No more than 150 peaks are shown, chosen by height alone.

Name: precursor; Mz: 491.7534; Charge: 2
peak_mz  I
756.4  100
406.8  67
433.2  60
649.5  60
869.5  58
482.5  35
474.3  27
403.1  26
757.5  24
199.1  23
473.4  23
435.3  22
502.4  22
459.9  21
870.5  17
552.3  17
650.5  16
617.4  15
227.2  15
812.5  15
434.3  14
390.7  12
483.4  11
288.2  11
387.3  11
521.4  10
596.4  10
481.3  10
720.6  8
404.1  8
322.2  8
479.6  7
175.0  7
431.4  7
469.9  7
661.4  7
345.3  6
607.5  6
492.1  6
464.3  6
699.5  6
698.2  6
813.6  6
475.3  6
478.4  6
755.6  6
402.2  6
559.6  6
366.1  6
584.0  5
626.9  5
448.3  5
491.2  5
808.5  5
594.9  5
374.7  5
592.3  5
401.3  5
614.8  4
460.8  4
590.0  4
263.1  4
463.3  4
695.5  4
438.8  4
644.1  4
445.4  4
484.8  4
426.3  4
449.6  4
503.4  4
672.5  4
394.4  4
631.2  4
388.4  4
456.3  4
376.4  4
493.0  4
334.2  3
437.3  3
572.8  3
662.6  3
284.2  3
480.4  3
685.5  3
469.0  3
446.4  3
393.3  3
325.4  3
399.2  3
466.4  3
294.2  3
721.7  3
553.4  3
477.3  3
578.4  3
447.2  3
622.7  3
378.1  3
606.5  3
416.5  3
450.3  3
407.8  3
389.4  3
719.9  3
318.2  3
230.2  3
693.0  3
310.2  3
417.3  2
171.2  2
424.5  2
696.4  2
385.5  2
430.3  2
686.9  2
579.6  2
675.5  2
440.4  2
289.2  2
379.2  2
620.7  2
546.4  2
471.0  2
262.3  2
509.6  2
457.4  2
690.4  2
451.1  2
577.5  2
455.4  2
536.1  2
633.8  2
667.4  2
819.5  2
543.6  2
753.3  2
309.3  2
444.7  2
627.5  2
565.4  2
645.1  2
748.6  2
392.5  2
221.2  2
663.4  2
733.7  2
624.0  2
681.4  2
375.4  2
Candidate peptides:
1. IGYM[Oxidation]DVLR, 0.99
Molecular formula: C43H71N11O13S; Calculated monoisotopic mass: 981.4954 Da; Precursor mass error: -3.2 ppm; Share of listed intensity explained: 32%; Cleavages seen: 7 of 7; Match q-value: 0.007; From protein: Type VII secretion protein EssC, C-terminal domain-containing protein (SAMN02745229_00377, A0A1M5SRS4); Location: 1246-1253; Taxon: Butyrivibrio fibrisolvens; Measured neutral mass: 981.492 Da; Order not fixed by the main ion series: none
Fragment assignments: 171.2 is b2, 288.2 is y2, 334.2 is b3, 387.3 is y3, 388.4 is y3 13C, 406.8 is y6^2+, 435.3 is y7^2+, 463.3 is b4-H2O, 481.3 is b4, 482.5 is prec-H2O^2+, 502.4 is y4, 503.4 is y4 13C, 596.4 is b5, 649.5 is y5, 650.5 is y5 13C, 808.5 is b7, 812.5 is y6, 813.6 is y6 13C, 869.5 is y7, 870.5 is y7 13C

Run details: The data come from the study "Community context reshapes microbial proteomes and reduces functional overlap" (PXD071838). Protein digestion was performed with trypsin. Note that fragmentation was by CID. Low-resolution MS/MS; allow 0.5 m/z on fragment masses.